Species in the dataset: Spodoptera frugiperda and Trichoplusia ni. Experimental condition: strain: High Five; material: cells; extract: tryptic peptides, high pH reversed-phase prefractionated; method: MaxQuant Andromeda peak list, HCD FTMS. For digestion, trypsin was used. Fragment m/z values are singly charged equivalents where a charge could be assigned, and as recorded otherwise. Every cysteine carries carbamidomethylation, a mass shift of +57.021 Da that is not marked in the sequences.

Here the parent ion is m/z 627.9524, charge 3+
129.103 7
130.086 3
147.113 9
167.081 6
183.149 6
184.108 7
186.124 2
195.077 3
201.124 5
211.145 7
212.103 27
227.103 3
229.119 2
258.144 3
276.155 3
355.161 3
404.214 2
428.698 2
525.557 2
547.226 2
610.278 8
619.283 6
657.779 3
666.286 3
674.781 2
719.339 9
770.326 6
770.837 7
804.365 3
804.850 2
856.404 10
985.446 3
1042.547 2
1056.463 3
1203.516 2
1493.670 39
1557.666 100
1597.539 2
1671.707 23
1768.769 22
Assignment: LPNPEQM(+15.99)AEHWEQEK [99%]
Modifications: oxidation on M7
Error: -0.5 ppm
Bond coverage: 12 of 14
From protein: Flavin-containing monooxygenase (LOC113494838, A0A7E5VLR0)
Organism: Trichoplusia ni
Observed mass: 1880.835 Da
Explained peaks: {"y1-H2O": 129.103, "y1-NH3": 130.086, "y1": 147.113, "a2": 183.149, "PN-CO internal": 184.108, "b2": 211.145, "PN internal": 212.103, "PE internal": 227.103, "y2-H2O": 258.144, "y2": 276.155, "PEQ internal": 355.161, "y3": 404.214, "y6++": 428.698, "y10-NH3++": 657.779, "y10++": 666.286, "y5": 719.339, "y12-H2O++": 770.326, "y12-NH3++": 770.837, "y6": 856.404, "y7": 985.446, "y8": 1056.463, "y9": 1203.516, "y12-CH4SO": 1493.670, "y12": 1557.666, "y13": 1671.707, "y14": 1768.769}